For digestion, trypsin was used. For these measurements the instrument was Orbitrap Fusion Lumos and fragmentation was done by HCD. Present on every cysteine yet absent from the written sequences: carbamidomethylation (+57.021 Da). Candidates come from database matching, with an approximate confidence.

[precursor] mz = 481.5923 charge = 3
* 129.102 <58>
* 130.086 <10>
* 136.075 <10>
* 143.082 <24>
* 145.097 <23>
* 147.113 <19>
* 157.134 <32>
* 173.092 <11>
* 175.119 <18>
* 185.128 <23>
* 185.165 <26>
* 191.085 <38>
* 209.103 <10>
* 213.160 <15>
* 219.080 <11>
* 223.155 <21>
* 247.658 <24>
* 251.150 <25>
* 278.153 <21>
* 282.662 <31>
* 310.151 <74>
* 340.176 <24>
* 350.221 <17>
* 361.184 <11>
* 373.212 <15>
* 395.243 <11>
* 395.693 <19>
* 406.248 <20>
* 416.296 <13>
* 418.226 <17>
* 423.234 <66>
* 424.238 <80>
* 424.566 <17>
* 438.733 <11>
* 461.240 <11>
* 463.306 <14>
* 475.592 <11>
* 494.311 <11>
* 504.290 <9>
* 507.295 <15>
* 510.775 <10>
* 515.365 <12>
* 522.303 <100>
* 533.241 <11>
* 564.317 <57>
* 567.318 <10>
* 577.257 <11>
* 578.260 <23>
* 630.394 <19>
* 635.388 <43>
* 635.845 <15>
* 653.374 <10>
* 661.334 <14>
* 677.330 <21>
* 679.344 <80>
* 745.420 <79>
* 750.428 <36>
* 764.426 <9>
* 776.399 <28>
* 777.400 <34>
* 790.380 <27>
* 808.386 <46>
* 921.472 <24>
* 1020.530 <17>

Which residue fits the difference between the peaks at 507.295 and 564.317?
Peak-to-peak difference 57.022; matches glycine (G), residue mass 57.021.

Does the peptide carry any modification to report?
No modifications to list.

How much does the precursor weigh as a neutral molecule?
The expression (m/z − 1.00728) × 3 evaluates to 1441.755 Da.

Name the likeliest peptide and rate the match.
TAHIVLEDGTKMK
Reliability: 99%
Alternative assignments: none in contention

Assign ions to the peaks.
b5	522.303
y6	679.344
b3	310.151
b4	423.234
y1-18	129.102
y5	564.317
y7	808.386
b6	635.388
y5^2+	282.662
y7-18	790.380
internal IV-28	185.165
internal HI	251.150
y8	921.472
y6^2+	340.176
a2	145.097
y2	278.153
internal HI-28	223.155
y3	406.248
y7-18^2+	395.693
y1	147.113
y9	1020.530
internal HIV	350.221
y11^2+	635.845
internal IV	213.160
y4	507.295
y6-18	661.334
a4	395.243
b2	173.092
a5	494.311
p-18^3+	475.592
y8^2+	461.240
y1-17	130.086
y10^2+	567.318
internal AH	209.103
y9^2+	510.775
b7	764.426
b5-18	504.290
Likely co-fragmented peptide: SMDDVIKR, charge 2, m/z 482.25; its peaks: y1 175.119, b2 219.080, y3 416.296, y4 515.365, y5 630.394, y6 745.420